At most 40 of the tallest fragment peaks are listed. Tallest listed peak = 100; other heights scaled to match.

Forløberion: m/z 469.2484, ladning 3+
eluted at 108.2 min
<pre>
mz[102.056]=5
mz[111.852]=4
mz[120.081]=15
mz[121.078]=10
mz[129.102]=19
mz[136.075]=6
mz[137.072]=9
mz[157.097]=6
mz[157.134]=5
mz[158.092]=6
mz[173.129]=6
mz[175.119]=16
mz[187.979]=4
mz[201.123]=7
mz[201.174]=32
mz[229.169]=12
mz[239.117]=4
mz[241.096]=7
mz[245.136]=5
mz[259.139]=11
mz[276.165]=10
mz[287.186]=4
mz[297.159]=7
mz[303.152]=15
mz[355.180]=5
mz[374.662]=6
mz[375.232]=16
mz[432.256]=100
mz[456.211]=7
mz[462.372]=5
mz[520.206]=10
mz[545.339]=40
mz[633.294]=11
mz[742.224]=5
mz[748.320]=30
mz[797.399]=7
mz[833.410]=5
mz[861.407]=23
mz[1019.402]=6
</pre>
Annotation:
- 175.119: y1 +R
- 276.165: y2 +T
- 375.232: y3 +V
- 432.256: y4 +G
- 545.339: y5 +I
- 520.206: b4
- 633.294: b5 +I
- 748.320: b6 +D
- 374.662: b6++
- 861.407: b7 +I
- 158.092: y1-NH3
- 259.139: y2-NH3
- 456.211: b4-CH4SO
- 797.399: b7-CH4SO
- 833.410: a7
- 129.102: internal GV-CO
- 157.097: internal GV
- 173.129: internal VT-CO
- 201.123: internal VT
- 102.056: E immonium
Interpretation: KDEM(+15.99)IDIIGVTR (99%)
Mods: oxidation on M4
Theoretical neutral mass: 1404.7283 Da
Bond coverage: 8 of 11
Measured neutral mass: 1404.723 Da
Order not fixed by the main ion series: K1-M4

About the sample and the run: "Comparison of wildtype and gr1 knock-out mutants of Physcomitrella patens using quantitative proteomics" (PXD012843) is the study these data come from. Taxonomy: Physcomitrium patens. Conditions of this sample: material: protonema; treatment: high light; time: 1 h; mixed genotypes: wild type background (plastid roGFP2 sensor line) and gr1 knockout. The protein sample was treated with trypsin for digestion. Fragmentation was carried out by HCD, with Q Exactive as the instrument.